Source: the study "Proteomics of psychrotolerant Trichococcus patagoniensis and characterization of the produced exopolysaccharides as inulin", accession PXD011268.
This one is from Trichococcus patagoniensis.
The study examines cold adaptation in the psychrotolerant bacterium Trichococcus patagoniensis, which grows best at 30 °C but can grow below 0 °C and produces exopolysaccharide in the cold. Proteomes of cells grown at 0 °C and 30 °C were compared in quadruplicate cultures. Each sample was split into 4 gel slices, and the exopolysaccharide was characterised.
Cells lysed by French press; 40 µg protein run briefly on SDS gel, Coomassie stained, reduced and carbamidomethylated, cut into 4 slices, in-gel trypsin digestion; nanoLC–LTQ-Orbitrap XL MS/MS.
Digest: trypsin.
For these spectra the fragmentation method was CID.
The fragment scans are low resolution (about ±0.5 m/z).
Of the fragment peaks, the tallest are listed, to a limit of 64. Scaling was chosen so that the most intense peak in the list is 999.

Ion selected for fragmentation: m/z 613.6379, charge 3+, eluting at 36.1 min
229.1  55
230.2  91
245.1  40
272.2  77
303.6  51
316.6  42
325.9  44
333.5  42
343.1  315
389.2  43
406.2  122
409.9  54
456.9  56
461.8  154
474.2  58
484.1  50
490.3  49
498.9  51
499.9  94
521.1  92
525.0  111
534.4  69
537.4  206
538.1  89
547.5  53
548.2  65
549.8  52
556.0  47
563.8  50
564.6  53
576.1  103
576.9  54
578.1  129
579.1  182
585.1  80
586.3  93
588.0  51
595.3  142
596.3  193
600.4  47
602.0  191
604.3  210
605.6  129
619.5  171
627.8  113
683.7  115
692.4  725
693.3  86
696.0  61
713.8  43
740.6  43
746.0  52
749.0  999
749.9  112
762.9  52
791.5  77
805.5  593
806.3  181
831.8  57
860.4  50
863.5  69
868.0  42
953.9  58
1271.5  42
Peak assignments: 406.2: y3, 534.4: y4, 461.8: y7^2, 490.3: y8^2, 563.8: y9^2, 627.8: y10^2, 692.4: y11^2, 749.0: y12^2, 499.9: y12^3, 805.5: y13^2, 537.4: y13^3, 576.1: y14^3, 230.2: b2, 343.1: b3, 860.4: b7, 588.0: b10^2, 389.2: y3-17
Candidates:
- NDLIEQFGKEMKAC(+57.02)R (99%)
PTMs: carbamidomethylation on C14; Chemical formula: C77H127N23O25S2; Theoretical neutral mass: 1837.8815 Da; Precursor error: +5.6 ppm; Matched intensity: 50%; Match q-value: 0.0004; Protein match: Aldehyde-alcohol dehydrogenase (C8U37_1337, A0A2T5I843); Protein's organism: Trichococcus patagoniensis; Neutral mass: 1837.892 Da; Order taken from the database: K9-E10, A13-R15